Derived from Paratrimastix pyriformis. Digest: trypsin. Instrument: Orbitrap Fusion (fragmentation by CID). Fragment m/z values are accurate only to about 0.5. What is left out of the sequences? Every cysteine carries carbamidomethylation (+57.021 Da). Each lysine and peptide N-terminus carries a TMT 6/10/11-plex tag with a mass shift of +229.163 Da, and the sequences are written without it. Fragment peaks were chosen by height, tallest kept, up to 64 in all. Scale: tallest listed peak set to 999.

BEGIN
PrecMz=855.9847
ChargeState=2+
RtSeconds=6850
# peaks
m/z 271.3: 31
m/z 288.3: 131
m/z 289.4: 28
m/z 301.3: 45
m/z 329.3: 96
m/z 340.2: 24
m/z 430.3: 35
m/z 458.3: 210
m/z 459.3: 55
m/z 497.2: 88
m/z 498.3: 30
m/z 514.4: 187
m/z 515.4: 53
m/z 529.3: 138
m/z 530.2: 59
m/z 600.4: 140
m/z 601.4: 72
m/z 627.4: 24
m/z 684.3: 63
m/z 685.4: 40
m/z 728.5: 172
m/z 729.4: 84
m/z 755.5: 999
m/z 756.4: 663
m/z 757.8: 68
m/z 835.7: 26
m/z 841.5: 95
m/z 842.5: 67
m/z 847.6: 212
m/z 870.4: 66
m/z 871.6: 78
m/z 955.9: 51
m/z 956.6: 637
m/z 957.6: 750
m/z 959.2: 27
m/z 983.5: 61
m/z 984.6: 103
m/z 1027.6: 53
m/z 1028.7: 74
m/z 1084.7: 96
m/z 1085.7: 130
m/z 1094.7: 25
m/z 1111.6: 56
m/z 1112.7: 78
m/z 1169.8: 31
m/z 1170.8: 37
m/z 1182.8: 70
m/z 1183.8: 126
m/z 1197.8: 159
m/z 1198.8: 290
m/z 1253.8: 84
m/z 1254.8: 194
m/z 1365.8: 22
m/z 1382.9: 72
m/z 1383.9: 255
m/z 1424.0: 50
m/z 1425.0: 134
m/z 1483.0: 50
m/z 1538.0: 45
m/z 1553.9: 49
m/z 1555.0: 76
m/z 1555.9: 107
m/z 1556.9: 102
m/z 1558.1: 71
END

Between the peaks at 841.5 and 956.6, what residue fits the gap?
Between the peaks lies a gap of 115.1, matching aspartate (D), for which the residue mass is 115.0.

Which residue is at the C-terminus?
R, arginine.

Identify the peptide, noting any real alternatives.
- VEAAQLDAGLPELR: very strong

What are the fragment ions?
271.3 y2-NH3, 288.3 y2, 301.3 a1, 329.3 b1, 430.3 a2, 458.3 b2, 459.3 b2 isotope, 514.4 y4, 515.4 y4 isotope, 529.3 b3, 530.2 b3 isotope, 600.4 b4, 601.4 b4 isotope, 728.5 b5, 729.4 b5 isotope, 755.5 y7, 841.5 b6, 870.4 y8, 956.6 b7, 983.5 y9, 1027.6 b8, 1084.7 b9, 1111.6 y10, 1169.8 a10, 1182.8 y11, 1197.8 b10, 1253.8 y12, 1365.8 y13-NH3, 1382.9 y13